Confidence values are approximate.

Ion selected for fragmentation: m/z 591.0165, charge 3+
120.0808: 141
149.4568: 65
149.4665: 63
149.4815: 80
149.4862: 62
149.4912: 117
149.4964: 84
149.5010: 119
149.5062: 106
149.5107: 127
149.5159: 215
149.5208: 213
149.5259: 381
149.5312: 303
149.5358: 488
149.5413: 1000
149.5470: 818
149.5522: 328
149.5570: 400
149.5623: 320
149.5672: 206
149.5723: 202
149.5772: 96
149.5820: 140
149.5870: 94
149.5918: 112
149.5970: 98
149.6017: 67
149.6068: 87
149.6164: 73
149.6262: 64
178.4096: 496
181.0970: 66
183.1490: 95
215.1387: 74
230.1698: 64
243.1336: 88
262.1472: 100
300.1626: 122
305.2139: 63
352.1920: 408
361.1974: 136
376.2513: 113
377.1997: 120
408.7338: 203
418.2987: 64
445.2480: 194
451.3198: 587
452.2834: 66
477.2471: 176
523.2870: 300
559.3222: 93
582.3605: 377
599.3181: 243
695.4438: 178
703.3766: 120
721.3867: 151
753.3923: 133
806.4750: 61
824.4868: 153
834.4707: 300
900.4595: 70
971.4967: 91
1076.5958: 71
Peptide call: (+304.21)-AM(+15.99)PTLIELMK(+304.21)
Confidence: 99%
Modified residues: a TMTpro tag on the N-terminus, oxidation on M2 and a TMTpro tag on K10; Mass error: -0.2 ppm; Bond coverage: 8 of 9; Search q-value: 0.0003; Source protein: Importin subunit beta-1 (KPNB1, Q14974); Residues: 409-418; Species: Homo sapiens; Observed mass: 1770.028 Da; Cleavage: one end was not made by the enzyme; Order not fixed by the main ion series: P3-T4
Explained peaks:
y1 451.3198
y2 582.3605
y3 695.4438
y4 824.4868
b1 376.2513
b2 523.2870
b4 721.3867
b5 834.4707
b7 1076.5958
y4-H2O 806.4750
b4-H2O 703.3766
whole tag 305.2139

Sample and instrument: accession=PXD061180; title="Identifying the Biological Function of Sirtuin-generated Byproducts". Material from Homo sapiens was analysed. Experimental condition: strain: HCT116; material: cell lysate; extract: soluble fraction after 48-58 °C heat gradient; multiplexed treatments: water control, O-acetyl-ADP-ribose, ADP-ribose, nicotinamide, NAD, AMP (1 mM each). The proteins underwent trypsin digestion. Mass spectrometer Orbitrap Fusion Lumos, fragmentation HCD.